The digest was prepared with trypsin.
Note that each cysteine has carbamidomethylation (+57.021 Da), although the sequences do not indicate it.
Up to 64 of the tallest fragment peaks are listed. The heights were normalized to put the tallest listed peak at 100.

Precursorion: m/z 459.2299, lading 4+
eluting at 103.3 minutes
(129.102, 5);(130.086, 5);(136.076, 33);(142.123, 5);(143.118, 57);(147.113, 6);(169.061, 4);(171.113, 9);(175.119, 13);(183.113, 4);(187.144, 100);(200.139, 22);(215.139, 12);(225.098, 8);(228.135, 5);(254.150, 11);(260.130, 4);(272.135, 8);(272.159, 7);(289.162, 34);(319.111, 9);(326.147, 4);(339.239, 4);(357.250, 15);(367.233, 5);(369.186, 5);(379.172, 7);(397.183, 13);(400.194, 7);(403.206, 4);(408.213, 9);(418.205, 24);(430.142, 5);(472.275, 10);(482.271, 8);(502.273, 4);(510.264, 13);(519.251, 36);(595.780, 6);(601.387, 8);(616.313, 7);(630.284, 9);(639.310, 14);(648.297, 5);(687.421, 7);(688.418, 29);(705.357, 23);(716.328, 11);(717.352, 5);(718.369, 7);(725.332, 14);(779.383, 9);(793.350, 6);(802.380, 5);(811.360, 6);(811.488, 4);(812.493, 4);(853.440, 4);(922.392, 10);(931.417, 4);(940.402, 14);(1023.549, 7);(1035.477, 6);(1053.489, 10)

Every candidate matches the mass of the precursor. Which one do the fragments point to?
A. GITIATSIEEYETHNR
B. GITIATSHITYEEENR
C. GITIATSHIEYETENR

Answer: C
The counts of b and y ions that match are 6 for A, 9 for B and 14 for C.

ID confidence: near certain
Explained peaks: 187.144 -> internal IT-CO; 143.118 -> a2; 519.251 -> y4; 289.162 -> y2; 136.076 -> immonium Y; 418.205 -> y3; 725.332 -> y12++; 940.402 -> y7; 175.119 -> y1; 397.183 -> y6-H2O++; 215.139 -> internal IT; 254.150 -> b3-H2O; 716.328 -> y12-H2O++; 1053.489 -> y8; 922.392 -> y7-H2O; 630.284 -> y5-H2O; 171.113 -> b2; 272.135 -> y2-NH3; 225.098 -> internal SH; 272.159 -> b3; 1023.549 -> b10; 400.194 -> y3-H2O; 1035.477 -> y8-H2O; 793.350 -> y6-H2O; 595.780 -> y9++; 811.360 -> y6; 367.233 -> b4-H2O; 648.297 -> y5; 260.130 -> y4++; 326.147 -> internal TSH